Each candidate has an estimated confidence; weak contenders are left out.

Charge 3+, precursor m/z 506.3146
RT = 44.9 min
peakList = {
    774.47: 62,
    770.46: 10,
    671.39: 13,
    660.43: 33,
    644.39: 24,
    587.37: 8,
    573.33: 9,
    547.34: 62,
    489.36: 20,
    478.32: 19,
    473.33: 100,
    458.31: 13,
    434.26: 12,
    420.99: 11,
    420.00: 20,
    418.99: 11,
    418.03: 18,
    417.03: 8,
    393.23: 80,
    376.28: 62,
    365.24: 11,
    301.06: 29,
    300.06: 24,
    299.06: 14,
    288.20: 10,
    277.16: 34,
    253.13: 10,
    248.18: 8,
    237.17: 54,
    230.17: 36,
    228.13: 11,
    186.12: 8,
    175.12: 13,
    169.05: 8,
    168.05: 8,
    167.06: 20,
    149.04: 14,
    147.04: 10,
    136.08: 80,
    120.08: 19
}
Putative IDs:
- (tmt)-FGIINVGNPK(tmt) [99%]
Molecular formula: C65[13C]8H119N15[15N]2O17 | Monoisotopic mass: 1515.9179 Da | Precursor mass error: +2.7 ppm | Share of listed intensity explained: 48% | Protein match: NADH-quinone oxidoreductase subunit NuoB (nuoB, A0A6M4X5I3) | Order not fixed by the main ion series: F1-G2
Fragment ions:
- 120.08: immonium F
- 228.13: int IN
- 230.17: intact tag
- 237.17: y2(2+)
- 376.28: y1
- 434.26: b2
- 473.33: y2
- 547.34: b3
- 587.37: y3
- 644.39: y4
- 660.43: b4
- 774.47: b5

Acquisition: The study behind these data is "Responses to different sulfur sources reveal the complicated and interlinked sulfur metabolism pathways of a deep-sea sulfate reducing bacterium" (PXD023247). The sample was obtained from Oceanidesulfovibrio marinus. Recorded for this sample: run type: fraction series; strain: CS1; material: cells. Digest: trypsin. How were the spectra acquired? On Q Exactive Plus, using HCD.